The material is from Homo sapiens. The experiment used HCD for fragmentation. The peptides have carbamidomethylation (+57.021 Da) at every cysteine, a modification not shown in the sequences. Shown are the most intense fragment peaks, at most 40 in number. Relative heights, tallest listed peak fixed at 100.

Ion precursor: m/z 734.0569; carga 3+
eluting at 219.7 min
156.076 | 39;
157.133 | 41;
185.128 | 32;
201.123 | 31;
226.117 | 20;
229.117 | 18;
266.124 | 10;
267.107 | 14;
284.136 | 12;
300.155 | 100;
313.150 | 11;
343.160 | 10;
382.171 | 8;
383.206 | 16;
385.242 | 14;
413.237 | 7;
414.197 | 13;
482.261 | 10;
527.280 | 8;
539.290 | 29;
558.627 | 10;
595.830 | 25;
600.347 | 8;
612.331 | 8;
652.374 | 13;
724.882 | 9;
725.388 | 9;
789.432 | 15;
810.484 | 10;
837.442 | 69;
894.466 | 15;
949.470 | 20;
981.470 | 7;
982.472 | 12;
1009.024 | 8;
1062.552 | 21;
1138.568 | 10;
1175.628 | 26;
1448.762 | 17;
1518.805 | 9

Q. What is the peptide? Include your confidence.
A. ALDINPQSSVLLCHIGVVQH
Confidence: confident
Alternatives: none in contention

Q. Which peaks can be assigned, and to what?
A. {"y(1)": 156.076, "a(2)": 157.133, "b(2)": 185.128, "int(LD-CO)": 201.123, "int(PQ)": 226.117, "int(LD)": 229.117, "y(2)-H2O": 266.124, "y(2)-NH3": 267.107, "y(2)": 284.136, "b(3)": 300.155, "int(PQS)": 313.150, "int(DIN)": 343.160, "y(3)": 383.206, "a(4)": 385.242, "b(4)": 413.237, "b(5)": 527.280, "y(5)": 539.290, "int(PQSSVL)": 612.331, "y(6)": 652.374, "y(13)²⁺": 724.882, "y(13)²⁺ iso1": 725.388, "y(7)": 789.432, "y(15)²⁺": 837.442, "y(16)²⁺": 894.466, "y(8)": 949.470, "y(9)": 1062.552, "y(10)": 1175.628, "y(13)": 1448.762}

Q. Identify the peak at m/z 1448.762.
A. Peak m/z 1448.762 -> y(13): the last 13 residues (SSVLLCHIGVVQH), charge 1+.

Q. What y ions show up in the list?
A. y1, y2, y3, y5, y6, y7, y8, y9, y10, y13, y15 and y16.

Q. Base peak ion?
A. m/z 300.155 is assigned as b(3), that is, the first 3 residues (ALD), charge 1+.